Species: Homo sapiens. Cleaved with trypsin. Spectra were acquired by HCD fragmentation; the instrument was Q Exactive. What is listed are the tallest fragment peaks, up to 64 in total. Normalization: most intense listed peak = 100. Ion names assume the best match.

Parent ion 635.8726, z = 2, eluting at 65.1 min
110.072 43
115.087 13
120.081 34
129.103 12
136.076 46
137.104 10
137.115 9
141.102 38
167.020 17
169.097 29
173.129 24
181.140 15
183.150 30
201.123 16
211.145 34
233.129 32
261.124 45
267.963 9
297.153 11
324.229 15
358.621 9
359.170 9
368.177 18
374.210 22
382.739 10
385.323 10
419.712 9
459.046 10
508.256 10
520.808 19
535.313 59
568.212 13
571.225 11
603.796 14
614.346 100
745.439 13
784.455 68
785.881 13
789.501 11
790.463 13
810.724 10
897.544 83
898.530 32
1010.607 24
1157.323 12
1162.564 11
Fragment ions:
* 181.140 = y1 +R[Label:13C(6)]
* 614.346 = y5
* 784.455 = y7 +GI
* 897.544 = y8 +L
* 1010.607 = y9 +I
* 261.124 = b2 +YP
* 374.210 = b3 +I
* 233.129 = a2
* 183.150 = internal PI-CO
* 211.145 = internal PI
* 324.229 = internal PIL
* 110.072 = immonium H
* 136.076 = immonium Y
Peptide candidates:
* YPILGIPQAHR[Label:13C(6)] (prob. 0.99)
PTMs: a heavy SILAC label on R11
Elemental formula: C53[13C]6H93N17O14
Mass error: +1.4 ppm
Share of listed intensity explained: 51%
Backbone bonds with an ion: 5 of 10
Measured neutral mass: 1269.731 Da